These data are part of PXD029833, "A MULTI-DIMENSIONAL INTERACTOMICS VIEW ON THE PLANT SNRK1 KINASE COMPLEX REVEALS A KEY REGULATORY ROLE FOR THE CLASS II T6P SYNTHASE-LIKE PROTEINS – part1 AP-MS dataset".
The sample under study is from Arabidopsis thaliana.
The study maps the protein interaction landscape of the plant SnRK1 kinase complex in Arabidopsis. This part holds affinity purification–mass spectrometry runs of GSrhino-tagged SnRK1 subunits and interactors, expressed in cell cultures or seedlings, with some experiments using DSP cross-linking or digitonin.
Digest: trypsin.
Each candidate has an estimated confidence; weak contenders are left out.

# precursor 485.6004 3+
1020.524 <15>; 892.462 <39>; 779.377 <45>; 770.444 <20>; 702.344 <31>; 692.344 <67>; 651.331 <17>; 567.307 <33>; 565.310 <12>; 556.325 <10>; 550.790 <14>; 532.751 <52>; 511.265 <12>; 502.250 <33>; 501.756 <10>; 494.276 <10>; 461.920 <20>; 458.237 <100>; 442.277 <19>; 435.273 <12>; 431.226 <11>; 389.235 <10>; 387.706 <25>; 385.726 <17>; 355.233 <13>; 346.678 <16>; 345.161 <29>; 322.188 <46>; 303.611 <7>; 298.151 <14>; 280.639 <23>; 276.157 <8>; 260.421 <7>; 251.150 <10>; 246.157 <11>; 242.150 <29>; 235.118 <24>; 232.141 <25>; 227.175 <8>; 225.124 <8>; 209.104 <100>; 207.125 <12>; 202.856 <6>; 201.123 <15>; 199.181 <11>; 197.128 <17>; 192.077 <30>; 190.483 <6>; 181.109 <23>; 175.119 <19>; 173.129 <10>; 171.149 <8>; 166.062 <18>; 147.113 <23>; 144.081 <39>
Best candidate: AHLLQLSPHPEGR
Est. probability: 0.99
Modifications: none
Molecular formula: C64H103N21O18
Precursor error: +0.3 ppm
Neutral mass: 1453.779 Da
Stretches of unproven order: P10-E11
Fragment matches:
173.129 → internal LS-CO
175.119 → y1
181.109 → a2
199.181 → internal LL-CO
201.123 → internal LS
207.125 → internal PH-CO
209.104 → b2
227.175 → internal LL
232.141 → y2
235.118 → internal PH
242.150 → internal LQ
251.150 → internal HL
298.151 → y5++
322.188 → b3
346.678 → y6++
355.233 → internal LLQ
435.273 → b4
458.237 → y4
461.920 → y12+++
501.756 → y9-H2O++
502.250 → y9-NH3++
567.307 → y10++
692.344 → y6
779.377 → y7
892.462 → y8
1020.524 → y9